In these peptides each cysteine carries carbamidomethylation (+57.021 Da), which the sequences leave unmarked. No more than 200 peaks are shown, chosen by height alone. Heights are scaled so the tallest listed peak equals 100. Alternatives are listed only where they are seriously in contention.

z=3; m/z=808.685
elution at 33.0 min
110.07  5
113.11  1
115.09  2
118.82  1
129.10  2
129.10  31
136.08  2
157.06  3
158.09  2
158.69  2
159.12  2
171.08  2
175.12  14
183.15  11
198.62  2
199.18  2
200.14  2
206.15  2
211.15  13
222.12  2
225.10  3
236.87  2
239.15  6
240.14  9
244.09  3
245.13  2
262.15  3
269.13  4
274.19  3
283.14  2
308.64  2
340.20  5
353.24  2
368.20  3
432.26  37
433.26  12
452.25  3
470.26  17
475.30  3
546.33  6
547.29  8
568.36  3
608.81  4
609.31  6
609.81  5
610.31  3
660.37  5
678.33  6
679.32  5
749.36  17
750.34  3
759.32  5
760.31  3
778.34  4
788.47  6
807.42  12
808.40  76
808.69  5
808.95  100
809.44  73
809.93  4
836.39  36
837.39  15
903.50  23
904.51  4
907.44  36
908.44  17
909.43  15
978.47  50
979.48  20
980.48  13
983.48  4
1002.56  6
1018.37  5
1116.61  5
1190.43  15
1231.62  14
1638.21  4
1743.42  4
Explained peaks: 175.12 is y1, 262.15 is y2, 432.26 is y4, 547.29 is y5, 678.33 is y6, 749.36 is y7, 836.39 is y8, 907.44 is y9, 978.47 is y10, 1018.37 is b11, 1190.43 is b13, 759.32 is b16(2+), 158.09 is y1-NH3, 245.13 is y2-NH3, 608.81 is y12-H2O(2+), 609.31 is y12-NH3(2+), 157.06 is b2-H2O, 244.09 is b3-H2O, 808.69 is precursor(3+), 225.10 is internal SH, 110.07 is imm. H, 433.26 is y4+i, 609.81 is y12-NH3(2+)+i, 679.32 is y6+i, 837.39 is y8+i, 908.44 is y9+i, 979.48 is y10+i, 980.48 is y10+2i
Potential peptides:
1. SSSSGGSHSEDGDQKAASAMDAVSR - 90%
Mods: none | Calculated mass: 2423.0255 Da | Share of listed intensity explained: 40% | Taxon: Homo sapiens | Neutral mass: 2423.033 Da

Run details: Sample: Homo sapiens. Fragment ions were generated by HCD.